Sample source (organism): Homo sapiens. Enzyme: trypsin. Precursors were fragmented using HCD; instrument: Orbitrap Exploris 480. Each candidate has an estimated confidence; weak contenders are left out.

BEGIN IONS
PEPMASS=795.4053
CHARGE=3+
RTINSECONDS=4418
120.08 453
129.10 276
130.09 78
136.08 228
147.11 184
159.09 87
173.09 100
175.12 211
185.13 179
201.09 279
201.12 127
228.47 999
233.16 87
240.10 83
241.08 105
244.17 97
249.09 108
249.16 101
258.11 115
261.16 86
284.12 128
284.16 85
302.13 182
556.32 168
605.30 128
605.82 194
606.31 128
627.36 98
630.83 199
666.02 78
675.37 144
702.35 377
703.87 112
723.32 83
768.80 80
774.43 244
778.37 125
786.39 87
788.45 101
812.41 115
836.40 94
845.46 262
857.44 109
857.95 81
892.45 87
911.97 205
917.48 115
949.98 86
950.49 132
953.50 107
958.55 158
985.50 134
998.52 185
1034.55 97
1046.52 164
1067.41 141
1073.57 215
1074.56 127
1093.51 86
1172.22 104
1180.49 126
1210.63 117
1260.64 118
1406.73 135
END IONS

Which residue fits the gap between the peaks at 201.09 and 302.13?
Gap of 101.04 observed, consistent with residue mass 101.05 for threonine (T).

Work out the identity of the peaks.
* 175.12 = y(1) +R
* 556.32 = y(5)
* 627.36 = y(6) +A
* 774.43 = y(7) +F
* 845.46 = y(8) +A
* 958.55 = y(9) +I
* 1073.57 = y(10) +D
* 1210.63 = y(11) +H
* 605.82 = y(11)^2
* 1406.73 = y(13) +PV
* 703.87 = y(13)^2
* 911.97 = y(17)^2
* 985.50 = y(18)^2 +M[+15.9949]
* 201.09 = b(2) +AE
* 302.13 = b(3) +T
* 953.50 = y(18)-CH4SO^2
* 284.12 = b(3)-H2O
* 173.09 = a(2)
* 120.08 = immonium F

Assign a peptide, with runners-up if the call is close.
{"AETLM[+15.9949]TVTDPVHDIAFAPNLGR": 0.99}

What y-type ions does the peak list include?
y1, y5, y6, y7, y8, y9, y10, y11, y13, y17 and y18.

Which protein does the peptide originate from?
Nucleoporin SEH1 (SEH1L, Q96EE3), residues 212 to 233.